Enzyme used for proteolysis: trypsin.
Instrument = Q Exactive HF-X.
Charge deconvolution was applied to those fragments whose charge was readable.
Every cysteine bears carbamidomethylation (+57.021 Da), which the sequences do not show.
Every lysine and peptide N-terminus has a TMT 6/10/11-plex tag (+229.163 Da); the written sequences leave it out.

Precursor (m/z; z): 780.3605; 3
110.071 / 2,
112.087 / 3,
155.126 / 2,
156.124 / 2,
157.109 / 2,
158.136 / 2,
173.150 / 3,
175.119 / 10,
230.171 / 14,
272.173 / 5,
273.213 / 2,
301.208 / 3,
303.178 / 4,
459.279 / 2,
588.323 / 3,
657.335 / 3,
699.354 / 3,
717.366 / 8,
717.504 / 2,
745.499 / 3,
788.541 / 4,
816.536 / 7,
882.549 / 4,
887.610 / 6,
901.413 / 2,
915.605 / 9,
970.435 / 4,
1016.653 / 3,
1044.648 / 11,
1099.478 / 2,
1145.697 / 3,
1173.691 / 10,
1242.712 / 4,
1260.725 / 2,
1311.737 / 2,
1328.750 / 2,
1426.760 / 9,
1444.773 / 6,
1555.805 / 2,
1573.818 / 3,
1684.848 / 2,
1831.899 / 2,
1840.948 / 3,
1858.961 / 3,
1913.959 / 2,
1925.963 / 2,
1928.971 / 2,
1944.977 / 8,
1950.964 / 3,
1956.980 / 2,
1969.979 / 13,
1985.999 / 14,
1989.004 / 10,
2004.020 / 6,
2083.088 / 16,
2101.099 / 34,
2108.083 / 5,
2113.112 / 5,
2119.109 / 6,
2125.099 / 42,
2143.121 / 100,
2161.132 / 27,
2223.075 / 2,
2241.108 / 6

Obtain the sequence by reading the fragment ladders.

The neutral mass is 2338.060 Da for the 3+ precursor at m/z 780.3605.

y ladder as read from the C-terminus, with water plus a proton (19.018) as the base:
y1 175.119: +156.101 = R
y2 303.178: +128.059 = Q
y3 459.279: +156.101 = R
y4 588.323: +129.044 = E
y5 717.366: +129.043 = E
Subtracting the last y ion from MH+: 1621.70 = a gap that this step does not resolve

Reading from the N-terminal end, the b series starts at a proton (1.007):
b1 301.208: +300.201 = A with the terminal +229.16
b3 745.499: +444.291 = maybe K(+229.16) + S; order not shown
b4 816.536: +71.037 = A
b5 915.605: +99.069 = V
b6 1044.648: +129.043 = E
b7 1173.691: +129.043 = E

Given the precursor mass, the b ion at 1173.691 and the y ion at 717.366 break bonds that are 449.02 apart: a gap that this step does not resolve

So far the sequence reads A{444.291}AVEE{449.02}EERQR, with masses in place of the unread parts.

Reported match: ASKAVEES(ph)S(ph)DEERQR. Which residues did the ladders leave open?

Gap 444.291 -> SK(tmt) (444.290)
Gap 449.02 -> S(ph)S(ph)D (449.024)
Its calculated mass is 2338.061 Da, and the precursor gives 2338.060.

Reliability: 0.99
Labelled peaks: imm(R-NH3) 112.087; y1-H2O 157.109; y1 175.119; intact tag 230.171; a1 273.213; b1 301.208; y2 303.178; y3 459.279; y4 588.323; y5-H2O 699.354; y5 717.366; a3 717.504; b3 745.499; a4 788.541; b4 816.536; a5 887.610; y7-H3PO4 901.413; b5 915.605; a6 1016.653; b6 1044.648; a7 1145.697; b7 1173.691; b8-H3PO4 1242.712